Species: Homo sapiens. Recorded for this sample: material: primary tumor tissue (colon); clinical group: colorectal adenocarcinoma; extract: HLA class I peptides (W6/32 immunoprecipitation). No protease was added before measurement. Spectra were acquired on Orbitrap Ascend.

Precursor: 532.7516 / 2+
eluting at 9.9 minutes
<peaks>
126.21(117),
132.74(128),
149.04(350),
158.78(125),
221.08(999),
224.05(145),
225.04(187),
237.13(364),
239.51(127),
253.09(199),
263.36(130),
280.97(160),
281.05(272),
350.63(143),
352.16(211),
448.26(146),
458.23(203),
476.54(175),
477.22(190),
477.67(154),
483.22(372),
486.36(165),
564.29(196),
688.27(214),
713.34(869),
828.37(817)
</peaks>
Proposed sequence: VHDPNHSKM
Certainty: 99%
Competing matches: none found
Modifications: none
Chemical formula: C44H69N15O14S
Intensity explained: 42%
Bonds covered: 4 of 8
Species: Homo sapiens
Observed mass: 1063.489 Da
Order not shown by the fragments: P4-K8
Explained peaks: y6 = 713.34, y7 = 828.37, y8^2 = 483.22, b2 = 237.13, b3 = 352.16, b8^2 = 458.23, internal PNHSK = 564.29